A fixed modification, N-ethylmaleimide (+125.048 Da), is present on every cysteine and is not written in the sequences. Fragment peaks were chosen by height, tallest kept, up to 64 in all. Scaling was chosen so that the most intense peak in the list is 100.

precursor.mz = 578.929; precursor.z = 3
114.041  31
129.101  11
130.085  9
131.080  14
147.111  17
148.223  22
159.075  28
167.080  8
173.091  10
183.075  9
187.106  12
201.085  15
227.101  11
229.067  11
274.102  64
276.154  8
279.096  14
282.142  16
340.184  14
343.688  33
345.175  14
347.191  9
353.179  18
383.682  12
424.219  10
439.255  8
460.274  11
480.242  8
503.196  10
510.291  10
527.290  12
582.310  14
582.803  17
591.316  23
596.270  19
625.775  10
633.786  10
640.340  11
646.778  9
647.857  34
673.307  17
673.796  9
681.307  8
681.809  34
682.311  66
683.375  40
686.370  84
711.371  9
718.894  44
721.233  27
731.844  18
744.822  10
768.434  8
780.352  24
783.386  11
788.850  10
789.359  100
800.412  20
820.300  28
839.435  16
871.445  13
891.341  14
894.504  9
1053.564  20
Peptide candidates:
1. TGDVPELVANPELAEK with an iron(III) ion in place of three protons (+52.911 Da); the site is not settled 0.90
Neutral mass: 1733.765 Da
Annotated peaks: y1-18 129.101 | y1-17 130.085 | a2 131.080 | y1 147.111 | b2 159.075 | b3 274.102 | y2 276.154 | int(PEL) 340.184 | y6^2 343.688 | y3 347.191 | y4 460.274 | y12^2 681.809 | y6 686.370 | y14-17^2 780.352 | y7-17 783.386 | y14^2 788.850 | y7 800.412 | y8 871.445

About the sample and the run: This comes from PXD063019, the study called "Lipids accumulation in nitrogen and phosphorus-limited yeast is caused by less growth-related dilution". Species in the dataset: Yarrowia lipolytica and Rhodotorula toruloides. Conditions of this sample: strain: IFO0880; material: cells; method: label-free data-dependent acquisition, Orbitrap Fusion Lumos. Proteins were cut into peptides with trypsin. Frag. method: HCD.